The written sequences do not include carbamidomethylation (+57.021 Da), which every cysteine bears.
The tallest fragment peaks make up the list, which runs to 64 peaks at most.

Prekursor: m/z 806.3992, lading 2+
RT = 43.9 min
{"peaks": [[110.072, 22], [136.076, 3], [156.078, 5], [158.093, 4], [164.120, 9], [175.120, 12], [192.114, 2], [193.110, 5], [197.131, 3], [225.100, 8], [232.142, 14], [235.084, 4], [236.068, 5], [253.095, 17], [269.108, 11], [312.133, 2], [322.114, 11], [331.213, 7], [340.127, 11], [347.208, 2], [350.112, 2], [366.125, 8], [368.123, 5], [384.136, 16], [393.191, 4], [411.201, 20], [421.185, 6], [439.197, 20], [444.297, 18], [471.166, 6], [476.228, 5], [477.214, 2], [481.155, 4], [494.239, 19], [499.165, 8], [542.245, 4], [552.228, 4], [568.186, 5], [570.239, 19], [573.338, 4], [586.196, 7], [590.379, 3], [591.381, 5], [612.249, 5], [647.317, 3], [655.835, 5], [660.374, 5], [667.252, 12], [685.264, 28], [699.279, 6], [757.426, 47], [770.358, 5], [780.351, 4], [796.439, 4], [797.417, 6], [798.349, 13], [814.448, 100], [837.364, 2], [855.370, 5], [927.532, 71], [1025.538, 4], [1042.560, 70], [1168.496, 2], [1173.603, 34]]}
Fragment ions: 110.072 is imm H | 158.093 is y1-NH3 | 175.120 is y1 | 225.100 is internal-DH-CO | 232.142 is y2 | 253.095 is internal-DH | 269.108 is internal-HM | 331.213 is y3 | 340.127 is internal-SDH | 384.136 is internal-DHM | 411.201 is a4 | 421.185 is b4-H2O | 439.197 is b4 | 444.297 is y4 | 471.166 is internal-SDHM | 499.165 is internal-DHMD | 542.245 is a5 | 552.228 is b5-H2O | 570.239 is b5 | 573.338 is y5 | 647.317 is y12-NH3 2+ | 655.835 is y12 2+ | 660.374 is y6 | 667.252 is b6-H2O | 685.264 is b6 | 757.426 is y7 | 770.358 is a7 | 796.439 is y8-H2O | 797.417 is y8-NH3 | 798.349 is b7 | 814.448 is y8 | 837.364 is b8-H2O | 855.370 is b8 | 927.532 is y9 | 1025.538 is y10-NH3 | 1042.560 is y10 | 1168.496 is b11 | 1173.603 is y11
Rank 1: VSDHMDLGPSELVGR [very high, 99%]
Elemental formula: C67H110N20O24S | Error: +7.2 ppm | From protein: Neuronal PAS domain-containing protein 1 (NPAS1, Q99742) | Protein positions: 322-336 | Organism: Homo sapiens | Observed mass: 1610.784 Da

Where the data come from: Source organism: Homo sapiens. The protein sample was treated with trypsin for digestion. Fragment ions were generated by HCD.